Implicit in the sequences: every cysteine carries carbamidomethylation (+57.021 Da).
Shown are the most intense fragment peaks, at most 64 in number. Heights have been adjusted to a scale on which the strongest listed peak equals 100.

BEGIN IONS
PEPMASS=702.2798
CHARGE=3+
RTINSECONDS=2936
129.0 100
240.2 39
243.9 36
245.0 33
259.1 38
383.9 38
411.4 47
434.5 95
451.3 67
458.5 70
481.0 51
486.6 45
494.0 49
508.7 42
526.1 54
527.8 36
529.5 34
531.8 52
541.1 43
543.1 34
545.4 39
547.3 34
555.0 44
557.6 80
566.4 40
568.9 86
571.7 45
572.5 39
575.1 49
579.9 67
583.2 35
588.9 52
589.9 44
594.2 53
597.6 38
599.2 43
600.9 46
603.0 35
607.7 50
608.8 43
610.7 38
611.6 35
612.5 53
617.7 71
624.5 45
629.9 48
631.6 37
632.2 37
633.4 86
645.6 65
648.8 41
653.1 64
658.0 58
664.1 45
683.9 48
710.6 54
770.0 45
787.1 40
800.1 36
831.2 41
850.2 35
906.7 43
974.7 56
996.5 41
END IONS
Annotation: 850.2 -> y8; 996.5 -> y19^2+
Ranked matches:
  LGSEEDEEGDGHDGDEGETK: 0.90
Modified residues: none
Formula: C81H121N23O43
Calculated monoisotopic mass: 2103.7989 Da
Cleavages seen: 2 of 19
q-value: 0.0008
Species: Saccharomyces cerevisiae
Residues whose order the peaks leave open: G2-H12, D13-K20

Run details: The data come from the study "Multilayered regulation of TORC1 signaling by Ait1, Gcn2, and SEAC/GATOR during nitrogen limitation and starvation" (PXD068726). Origin (species): Saccharomyces cerevisiae. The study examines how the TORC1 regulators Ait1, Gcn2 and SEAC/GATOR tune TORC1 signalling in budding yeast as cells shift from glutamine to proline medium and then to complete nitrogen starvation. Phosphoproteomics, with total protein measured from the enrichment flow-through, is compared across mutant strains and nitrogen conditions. Proteins were digested with trypsin. Measurements were performed with Orbitrap Fusion Lumos as the instrument. Fragment tolerance: 0.5 m/z.